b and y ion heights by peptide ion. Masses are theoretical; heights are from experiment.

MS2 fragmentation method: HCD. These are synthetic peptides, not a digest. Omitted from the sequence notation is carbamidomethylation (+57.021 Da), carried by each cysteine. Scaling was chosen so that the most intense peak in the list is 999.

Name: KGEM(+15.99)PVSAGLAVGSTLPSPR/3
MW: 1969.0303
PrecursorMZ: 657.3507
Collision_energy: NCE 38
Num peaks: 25
175.119 110 y1
186.124 180 b2
228.632 20 y4 2+
272.172 110 y2
359.204 20 y3
373.181 20 b7 2+
408.700 20 b8 2+
437.210 130 b9 2+
456.257 849 y4
457.259 130 y9 2+
462.202 30 b4
493.752 70 b10 2+
529.271 230 b11 2+
569.341 190 y5
658.323 110 b6
670.388 220 y6
745.355 60 b7
757.420 260 y7
814.442 999 y8
816.392 30 b8
873.413 809 b9
913.510 310 y9
984.547 120 y10
986.498 280 b10
1057.535 270 b11

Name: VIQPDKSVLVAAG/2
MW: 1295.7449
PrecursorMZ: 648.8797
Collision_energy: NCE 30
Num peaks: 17
147.076 483 y2
213.160 129 b2
218.114 354 y3
317.182 64 y4
341.218 999 b3
434.250 97 b8 2+
490.792 322 b9 2+
540.327 226 b10 2+
575.845 97 b11 2+
599.346 32 y12 2+
611.364 32 b12 2+
768.425 64 b7
867.493 354 b8
956.541 548 y10
980.578 902 b9
1079.646 258 b10
1150.683 97 b11

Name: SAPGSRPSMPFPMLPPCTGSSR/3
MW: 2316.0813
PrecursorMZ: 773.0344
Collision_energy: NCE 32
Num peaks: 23
159.076 50 b2
175.119 100 y1
382.671 40 y7 2+
406.204 60 y4
431.198 470 y8 2+
484.735 40 b10 2+
507.252 30 y5
558.269 40 b11 2+
601.786 50 y11 2+
606.795 70 b12 2+
667.283 30 y6
675.321 30 y12 2+
764.336 210 y7
861.388 999 y8
871.409 100 b9
974.472 120 y9
1031.487 40 y19 2+
1080.013 50 y20 2+
1105.513 50 y10
1115.530 280 b11
1202.566 150 y11
1343.624 70 b13
1456.708 70 b14

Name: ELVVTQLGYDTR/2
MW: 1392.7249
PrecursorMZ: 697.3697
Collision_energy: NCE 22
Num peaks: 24
175.119 40 y1
243.134 759 b2
276.167 260 y2
342.202 859 b3
391.194 190 y3
426.714 20 y7 2+
441.271 320 b4
477.238 120 y8 2+
526.772 130 y9 2+
542.318 140 b5
554.257 200 y4
576.306 270 y10 2+
611.278 999 y5
632.848 20 y11 2+
670.377 120 b6
724.362 470 y6
783.461 180 b7
840.483 40 b8
852.421 300 y7
953.469 809 y8
1003.546 20 b9
1052.537 519 y9
1118.573 20 b10
1151.605 170 y10